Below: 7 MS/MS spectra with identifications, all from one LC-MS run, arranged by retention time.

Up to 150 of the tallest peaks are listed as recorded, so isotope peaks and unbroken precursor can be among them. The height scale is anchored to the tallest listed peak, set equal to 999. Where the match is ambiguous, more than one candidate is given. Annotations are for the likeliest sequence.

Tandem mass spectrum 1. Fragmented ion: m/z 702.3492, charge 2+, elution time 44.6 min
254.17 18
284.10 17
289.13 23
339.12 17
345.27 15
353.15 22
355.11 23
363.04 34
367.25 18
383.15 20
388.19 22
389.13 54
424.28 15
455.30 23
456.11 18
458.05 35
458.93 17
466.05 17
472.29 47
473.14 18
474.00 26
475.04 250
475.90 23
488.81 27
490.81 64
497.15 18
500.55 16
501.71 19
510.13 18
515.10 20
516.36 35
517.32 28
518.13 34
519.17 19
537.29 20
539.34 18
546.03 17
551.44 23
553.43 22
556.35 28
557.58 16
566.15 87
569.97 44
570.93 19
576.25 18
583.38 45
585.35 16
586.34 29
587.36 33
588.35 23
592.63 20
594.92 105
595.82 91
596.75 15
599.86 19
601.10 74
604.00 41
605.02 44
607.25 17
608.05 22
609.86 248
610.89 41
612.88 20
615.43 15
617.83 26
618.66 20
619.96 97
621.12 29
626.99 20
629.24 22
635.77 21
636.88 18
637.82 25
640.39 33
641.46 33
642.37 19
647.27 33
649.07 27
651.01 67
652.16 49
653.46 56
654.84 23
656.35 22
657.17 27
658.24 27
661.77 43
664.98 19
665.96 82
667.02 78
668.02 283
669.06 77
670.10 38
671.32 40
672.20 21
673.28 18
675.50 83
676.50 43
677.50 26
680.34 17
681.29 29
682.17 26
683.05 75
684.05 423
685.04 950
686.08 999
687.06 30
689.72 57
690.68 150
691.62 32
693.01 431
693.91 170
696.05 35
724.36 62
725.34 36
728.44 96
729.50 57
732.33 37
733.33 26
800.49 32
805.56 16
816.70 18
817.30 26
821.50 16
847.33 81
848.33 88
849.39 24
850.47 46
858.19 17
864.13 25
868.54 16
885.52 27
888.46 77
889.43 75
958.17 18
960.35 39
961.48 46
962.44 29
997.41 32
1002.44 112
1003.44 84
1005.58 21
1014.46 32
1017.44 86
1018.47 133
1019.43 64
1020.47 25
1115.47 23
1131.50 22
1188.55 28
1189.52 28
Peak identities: 389.13 [y3], 728.44 [y6], 888.46 [y7], 1002.44 [y8], 1188.55 [y10], 594.92 [y10^2], 675.50 [b6], 885.52 [b8], 1014.46 [b9], 383.15 [b4-18], 997.41 [b9-17], 693.01 [parent-18^2], 676.50 [b6 iso1], 729.50 [y6 iso1], 1003.44 [y8 iso1]
Leading candidate: VDSVNC[+57.0215]PLELEK selected as M+1
Estimated probability: 85%
Residues the ladder does not order: V1-D2, S3-V4, P7-L8, L10-K12

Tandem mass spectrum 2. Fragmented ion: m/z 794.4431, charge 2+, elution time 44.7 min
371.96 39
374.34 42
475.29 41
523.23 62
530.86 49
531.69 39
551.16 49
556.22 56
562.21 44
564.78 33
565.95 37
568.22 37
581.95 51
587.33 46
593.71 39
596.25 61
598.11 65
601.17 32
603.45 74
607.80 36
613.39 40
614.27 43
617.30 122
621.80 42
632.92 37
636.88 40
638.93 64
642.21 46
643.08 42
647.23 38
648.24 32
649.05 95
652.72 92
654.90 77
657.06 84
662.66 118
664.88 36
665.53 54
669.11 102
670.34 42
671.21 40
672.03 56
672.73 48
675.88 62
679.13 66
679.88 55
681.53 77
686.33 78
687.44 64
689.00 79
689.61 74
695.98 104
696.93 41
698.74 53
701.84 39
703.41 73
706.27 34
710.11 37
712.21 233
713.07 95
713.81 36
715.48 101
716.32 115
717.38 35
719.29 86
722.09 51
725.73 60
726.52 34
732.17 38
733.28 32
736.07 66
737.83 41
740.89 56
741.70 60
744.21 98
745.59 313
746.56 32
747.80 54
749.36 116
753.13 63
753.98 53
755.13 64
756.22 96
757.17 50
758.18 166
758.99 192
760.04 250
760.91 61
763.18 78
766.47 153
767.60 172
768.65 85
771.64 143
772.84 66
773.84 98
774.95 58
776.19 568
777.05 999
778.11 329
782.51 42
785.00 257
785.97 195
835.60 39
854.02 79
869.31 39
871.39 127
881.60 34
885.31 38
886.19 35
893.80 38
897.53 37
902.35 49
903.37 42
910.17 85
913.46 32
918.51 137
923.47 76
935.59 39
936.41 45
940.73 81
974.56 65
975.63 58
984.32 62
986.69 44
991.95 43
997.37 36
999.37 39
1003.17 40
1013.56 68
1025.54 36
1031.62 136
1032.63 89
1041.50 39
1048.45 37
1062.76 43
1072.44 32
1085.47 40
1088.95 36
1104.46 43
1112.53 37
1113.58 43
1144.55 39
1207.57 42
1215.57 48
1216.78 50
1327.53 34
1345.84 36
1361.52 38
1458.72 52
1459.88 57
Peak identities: 475.29 [y4], 716.32 [y6], 918.51 [y8], 1031.62 [y9], 1144.55 [y10], 1215.57 [y11], 1458.72 [y13], 556.22 [b5], 669.11 [b6], 756.22 [b7], 871.39 [b8], 1112.53 [b10], 1013.56 [y9-18], 785.00 [parent-18^2], 717.38 [y6 iso1], 757.17 [b7 iso1], 1032.63 [y9 iso1], 1459.88 [y13 iso1]
Leading candidate: KNEAILSDLQTQVK selected as M+1
Estimated probability: 99%
Residues the ladder does not order: N2-E3, L9-Q10, T11-K14

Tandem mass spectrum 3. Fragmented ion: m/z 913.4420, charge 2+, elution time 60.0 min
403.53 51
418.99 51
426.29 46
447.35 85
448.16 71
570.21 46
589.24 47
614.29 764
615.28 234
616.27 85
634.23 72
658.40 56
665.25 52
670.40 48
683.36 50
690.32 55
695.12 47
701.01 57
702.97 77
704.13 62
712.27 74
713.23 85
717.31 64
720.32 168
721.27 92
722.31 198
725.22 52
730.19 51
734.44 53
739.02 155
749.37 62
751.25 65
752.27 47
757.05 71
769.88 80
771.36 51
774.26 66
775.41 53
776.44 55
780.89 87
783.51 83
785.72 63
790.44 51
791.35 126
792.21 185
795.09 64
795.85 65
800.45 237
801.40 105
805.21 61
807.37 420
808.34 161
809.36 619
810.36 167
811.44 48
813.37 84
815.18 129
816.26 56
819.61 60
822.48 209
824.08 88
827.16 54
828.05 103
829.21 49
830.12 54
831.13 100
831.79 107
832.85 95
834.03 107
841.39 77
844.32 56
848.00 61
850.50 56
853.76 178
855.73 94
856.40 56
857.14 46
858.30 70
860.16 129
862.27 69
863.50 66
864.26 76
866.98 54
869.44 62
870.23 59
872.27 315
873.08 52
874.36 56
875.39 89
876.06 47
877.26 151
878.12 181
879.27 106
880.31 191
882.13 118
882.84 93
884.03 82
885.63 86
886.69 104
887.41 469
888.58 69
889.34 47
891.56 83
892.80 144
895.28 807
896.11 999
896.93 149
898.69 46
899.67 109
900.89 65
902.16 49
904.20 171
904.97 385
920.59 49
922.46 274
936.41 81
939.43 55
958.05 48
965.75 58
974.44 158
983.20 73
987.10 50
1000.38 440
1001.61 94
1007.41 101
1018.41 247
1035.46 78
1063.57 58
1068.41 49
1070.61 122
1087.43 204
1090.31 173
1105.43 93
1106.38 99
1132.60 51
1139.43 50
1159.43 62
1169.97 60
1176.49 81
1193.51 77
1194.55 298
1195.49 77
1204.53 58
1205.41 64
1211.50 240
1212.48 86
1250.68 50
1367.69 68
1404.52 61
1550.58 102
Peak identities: 614.29 [y5], 800.45 [y6], 887.41 [y7], 974.44 [y8], 1204.53 [y10], 1367.69 [y11], 1211.50 [b11], 869.44 [y7-18], 1007.41 [b10-18], 1193.51 [b11-18], 904.20 [parent-18^2], 615.28 [y5 iso1], 801.40 [y6 iso1], 888.58 [y7 iso1], 1212.48 [b11 iso1]
Leading candidate: VLTSGYDDSSWPLQTR selected as M+1
Estimated probability: 90%
Residues the ladder does not order: V1-G5, P12-R16

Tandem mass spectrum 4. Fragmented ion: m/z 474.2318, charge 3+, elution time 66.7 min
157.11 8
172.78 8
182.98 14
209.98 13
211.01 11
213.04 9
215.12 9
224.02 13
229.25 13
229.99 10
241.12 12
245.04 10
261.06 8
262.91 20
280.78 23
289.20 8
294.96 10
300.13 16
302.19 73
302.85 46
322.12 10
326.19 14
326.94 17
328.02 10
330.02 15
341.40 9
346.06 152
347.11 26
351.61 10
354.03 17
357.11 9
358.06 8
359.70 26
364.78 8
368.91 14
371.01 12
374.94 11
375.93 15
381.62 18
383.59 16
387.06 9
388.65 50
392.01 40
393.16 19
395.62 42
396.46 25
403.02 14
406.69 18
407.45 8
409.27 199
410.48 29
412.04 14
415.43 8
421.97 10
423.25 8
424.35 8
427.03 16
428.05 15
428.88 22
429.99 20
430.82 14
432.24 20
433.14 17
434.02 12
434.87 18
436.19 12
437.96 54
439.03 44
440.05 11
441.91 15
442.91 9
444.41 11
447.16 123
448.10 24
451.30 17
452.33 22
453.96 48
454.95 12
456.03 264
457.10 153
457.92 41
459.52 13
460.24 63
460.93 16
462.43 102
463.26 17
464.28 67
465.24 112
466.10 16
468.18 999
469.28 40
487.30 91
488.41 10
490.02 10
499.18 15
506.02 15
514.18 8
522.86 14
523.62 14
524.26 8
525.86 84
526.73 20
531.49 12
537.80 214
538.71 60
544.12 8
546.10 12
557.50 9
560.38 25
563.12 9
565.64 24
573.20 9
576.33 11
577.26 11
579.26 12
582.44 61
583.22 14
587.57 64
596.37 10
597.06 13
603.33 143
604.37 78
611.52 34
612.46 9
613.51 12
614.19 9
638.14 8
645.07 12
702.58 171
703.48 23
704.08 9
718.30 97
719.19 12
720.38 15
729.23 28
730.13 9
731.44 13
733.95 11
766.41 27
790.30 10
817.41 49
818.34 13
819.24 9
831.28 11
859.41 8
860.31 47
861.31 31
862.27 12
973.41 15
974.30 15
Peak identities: 447.16 [y4], 560.38 [y5], 280.78 [y5^2], 729.23 [b6], 860.31 [b7], 487.30 [b8^2], 537.80 [b9^2], 346.06 [y3 or y6^2], 468.18 [parent-18^3], 448.10 [y4 iso1], 730.13 [b6 iso1], 861.31 [b7 iso1]
Leading candidate: IDELEEMLTGNR selected as M+1
Estimated probability: 99%
Residues the ladder does not order: I1-E6, G10-R12

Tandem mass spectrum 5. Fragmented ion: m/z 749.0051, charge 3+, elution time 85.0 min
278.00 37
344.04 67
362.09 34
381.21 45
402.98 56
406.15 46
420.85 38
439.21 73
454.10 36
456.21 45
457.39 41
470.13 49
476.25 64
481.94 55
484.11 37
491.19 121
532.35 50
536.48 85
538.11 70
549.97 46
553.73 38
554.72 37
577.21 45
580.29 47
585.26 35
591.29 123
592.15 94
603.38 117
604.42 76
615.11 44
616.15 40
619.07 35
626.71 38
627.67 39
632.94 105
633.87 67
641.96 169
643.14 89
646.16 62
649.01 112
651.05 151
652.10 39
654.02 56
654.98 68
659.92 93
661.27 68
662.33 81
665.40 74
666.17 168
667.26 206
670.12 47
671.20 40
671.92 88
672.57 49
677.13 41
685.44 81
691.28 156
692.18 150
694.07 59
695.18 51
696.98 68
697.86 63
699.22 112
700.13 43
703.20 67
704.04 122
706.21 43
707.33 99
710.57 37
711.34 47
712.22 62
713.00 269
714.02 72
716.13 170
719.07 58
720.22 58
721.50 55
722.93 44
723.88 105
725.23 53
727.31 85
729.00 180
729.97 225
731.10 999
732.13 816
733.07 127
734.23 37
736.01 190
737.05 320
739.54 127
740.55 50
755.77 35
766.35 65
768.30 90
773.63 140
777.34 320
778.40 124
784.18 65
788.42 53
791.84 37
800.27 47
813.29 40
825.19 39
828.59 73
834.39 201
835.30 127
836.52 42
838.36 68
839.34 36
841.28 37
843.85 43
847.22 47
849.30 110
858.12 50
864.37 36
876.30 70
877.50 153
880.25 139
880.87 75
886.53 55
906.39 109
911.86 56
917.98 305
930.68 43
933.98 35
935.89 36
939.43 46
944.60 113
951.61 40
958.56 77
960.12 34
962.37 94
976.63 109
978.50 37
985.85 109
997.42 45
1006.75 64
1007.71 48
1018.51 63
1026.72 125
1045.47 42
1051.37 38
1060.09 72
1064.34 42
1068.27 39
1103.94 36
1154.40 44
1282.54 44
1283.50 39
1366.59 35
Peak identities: 476.25 [y4], 834.39 [y7], 962.37 [y8], 704.04 [y12^2], 777.34 [y13^2], 877.50 [y15^2], 491.19 [b4], 691.28 [b6], 838.36 [b7], 591.29 [b10^2], 1282.54 [b11], 641.96 [b11^2], 985.85 [b17^2], 632.94 [b11-18^2], 1026.72 [b18-18^2], 835.30 [y7 iso1], 839.34 [b7 iso1], 1283.50 [b11 iso1]
Leading candidate: TEIM[+15.9949]SIFDDLTQDDQDSVR selected as M+1
Estimated probability: 90%
Residues the ladder does not order: T1-M4, S5-I6, D8-L10, D13-Q15, D16-S17, V18-R19

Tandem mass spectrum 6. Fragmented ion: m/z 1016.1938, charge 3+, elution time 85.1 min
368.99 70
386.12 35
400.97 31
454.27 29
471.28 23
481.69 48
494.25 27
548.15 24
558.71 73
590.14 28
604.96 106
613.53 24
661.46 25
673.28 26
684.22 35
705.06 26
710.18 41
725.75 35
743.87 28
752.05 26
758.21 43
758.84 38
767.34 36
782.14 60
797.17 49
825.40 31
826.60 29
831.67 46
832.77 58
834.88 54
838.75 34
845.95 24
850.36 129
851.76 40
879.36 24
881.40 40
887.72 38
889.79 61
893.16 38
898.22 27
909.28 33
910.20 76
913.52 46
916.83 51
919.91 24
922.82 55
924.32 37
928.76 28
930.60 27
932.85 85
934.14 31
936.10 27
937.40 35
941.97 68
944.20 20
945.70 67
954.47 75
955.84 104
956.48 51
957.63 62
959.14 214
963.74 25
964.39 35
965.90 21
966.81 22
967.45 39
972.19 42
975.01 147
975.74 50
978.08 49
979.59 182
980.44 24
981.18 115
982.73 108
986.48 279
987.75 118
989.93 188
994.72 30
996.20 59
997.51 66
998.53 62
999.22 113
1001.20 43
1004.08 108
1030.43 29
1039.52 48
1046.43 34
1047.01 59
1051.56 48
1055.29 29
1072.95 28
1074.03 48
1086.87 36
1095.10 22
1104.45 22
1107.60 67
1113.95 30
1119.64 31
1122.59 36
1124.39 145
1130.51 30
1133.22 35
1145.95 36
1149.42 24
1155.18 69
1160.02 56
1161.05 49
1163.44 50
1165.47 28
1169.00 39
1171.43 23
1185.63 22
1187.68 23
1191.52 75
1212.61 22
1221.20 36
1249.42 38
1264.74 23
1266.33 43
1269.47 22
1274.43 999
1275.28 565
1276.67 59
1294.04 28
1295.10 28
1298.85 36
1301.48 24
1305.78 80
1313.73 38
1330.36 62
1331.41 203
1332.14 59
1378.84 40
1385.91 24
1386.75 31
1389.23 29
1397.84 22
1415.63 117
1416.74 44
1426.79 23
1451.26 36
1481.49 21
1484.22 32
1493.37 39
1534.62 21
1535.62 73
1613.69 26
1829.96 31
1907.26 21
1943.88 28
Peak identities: 986.48 [y10], 989.93 [y19^2], 1274.43 [y24^2], 1415.63 [y27^2], 386.12 [b4], 981.18 [b18^2]
Leading candidate: QSGIIPMLDLAQQQHGGWVPVAAMDAIAK selected as M+1
Estimated probability: 90%
Residues the ladder does not order: Q1-S2, G3-I4, P6-L10, A11-W18, P20-K29

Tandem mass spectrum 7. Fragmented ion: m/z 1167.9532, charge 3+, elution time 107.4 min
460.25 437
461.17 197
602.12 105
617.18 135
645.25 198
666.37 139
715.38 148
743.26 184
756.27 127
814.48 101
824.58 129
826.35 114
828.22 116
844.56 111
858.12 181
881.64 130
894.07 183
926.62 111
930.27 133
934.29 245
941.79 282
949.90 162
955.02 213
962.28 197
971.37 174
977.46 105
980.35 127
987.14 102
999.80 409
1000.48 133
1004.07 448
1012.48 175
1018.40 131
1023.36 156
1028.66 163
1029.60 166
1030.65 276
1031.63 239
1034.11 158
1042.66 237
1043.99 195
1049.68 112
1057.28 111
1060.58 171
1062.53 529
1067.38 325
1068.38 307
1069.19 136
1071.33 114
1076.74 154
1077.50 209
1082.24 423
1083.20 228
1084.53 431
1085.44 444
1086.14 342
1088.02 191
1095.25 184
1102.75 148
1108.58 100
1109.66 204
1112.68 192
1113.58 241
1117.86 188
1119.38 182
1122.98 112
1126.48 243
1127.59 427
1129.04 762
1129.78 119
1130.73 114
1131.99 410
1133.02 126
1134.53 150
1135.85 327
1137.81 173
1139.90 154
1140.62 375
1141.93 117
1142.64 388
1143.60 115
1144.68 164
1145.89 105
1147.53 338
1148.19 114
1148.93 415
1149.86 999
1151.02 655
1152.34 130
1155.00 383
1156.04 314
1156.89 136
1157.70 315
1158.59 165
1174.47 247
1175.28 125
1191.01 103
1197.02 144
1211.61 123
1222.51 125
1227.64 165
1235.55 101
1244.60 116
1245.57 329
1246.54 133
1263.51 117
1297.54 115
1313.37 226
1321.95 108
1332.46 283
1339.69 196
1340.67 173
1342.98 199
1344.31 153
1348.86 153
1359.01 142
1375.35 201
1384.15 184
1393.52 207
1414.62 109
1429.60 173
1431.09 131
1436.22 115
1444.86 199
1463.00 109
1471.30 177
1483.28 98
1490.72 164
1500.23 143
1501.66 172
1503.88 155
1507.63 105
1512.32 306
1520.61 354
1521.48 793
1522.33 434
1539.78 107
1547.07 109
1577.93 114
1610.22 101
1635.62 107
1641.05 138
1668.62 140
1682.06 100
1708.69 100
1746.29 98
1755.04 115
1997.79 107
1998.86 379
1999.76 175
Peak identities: 460.25 [y4], 715.38 [y7], 814.48 [y8], 1029.60 [y10], 1157.70 [y12], 1244.60 [y13], 1444.86 [y15], 1501.66 [y16], 1071.33 [y22^2], 1127.59 [y23^2], 1174.47 [b11], 1245.57 [b12], 949.90 [b18^2], 999.80 [b19^2], 1084.53 [b21^2], 1235.55 [b25^2], 1520.61 [b31^2], 1227.64 [b12-18 or y13-17], 1158.59 [y12 iso1], 1175.28 [b11 iso1], 1246.54 [b12 iso1]
Leading candidate: SEDAVTMAQQLALQEGLLVGISSGANTVAAIELAK selected as M+3
Estimated probability: 90%
Residues the ladder does not order: S1-L11, Q14-L18, G24-A25, N26-T27, A29-I31, E32-K35

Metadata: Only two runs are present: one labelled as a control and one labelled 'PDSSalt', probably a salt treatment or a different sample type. Proteolysis: trypsin. Precursors were fragmented using CID. Low-resolution MS/MS; allow 0.5 m/z on fragment masses.